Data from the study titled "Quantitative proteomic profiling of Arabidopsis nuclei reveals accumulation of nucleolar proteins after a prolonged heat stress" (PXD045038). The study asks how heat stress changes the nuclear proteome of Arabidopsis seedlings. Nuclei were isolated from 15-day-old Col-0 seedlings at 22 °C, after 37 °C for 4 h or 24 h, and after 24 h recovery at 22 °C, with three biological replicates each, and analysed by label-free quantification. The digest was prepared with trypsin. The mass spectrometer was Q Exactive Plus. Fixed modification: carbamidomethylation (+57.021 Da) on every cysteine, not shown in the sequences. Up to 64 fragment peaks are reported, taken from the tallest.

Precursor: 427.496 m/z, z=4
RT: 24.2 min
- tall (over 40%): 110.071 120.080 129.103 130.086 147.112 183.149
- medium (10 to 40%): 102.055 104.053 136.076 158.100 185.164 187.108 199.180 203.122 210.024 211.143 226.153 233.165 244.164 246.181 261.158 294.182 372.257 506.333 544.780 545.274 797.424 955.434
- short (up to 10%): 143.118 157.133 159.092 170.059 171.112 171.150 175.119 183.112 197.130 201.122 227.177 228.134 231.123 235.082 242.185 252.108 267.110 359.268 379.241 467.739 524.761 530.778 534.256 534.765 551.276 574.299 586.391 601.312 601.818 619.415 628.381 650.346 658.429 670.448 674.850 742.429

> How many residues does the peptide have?
Number of residues: 14.

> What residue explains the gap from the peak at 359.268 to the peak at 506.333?
The difference is 147.065, which corresponds to phenylalanine (F), residue mass 147.068.

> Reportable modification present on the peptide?
No, there is none to report.

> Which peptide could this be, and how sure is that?
LKHESQVEHIFLVK (confidence 0.99)

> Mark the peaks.
imm E 102.055 | imm H 110.071 | imm F 120.080 | y1-H2O 129.103 | y1-NH3 130.086 | y1 147.112 | b2 242.185 | y2 246.181 | y3 359.268 | b3 379.241 | b8-NH3(2+) 467.739 | y4 506.333 | b9(2+) 544.780 | b10(2+) 601.312 | b10(2+) 13C 601.818 | y5 619.415 | b11(2+) 674.850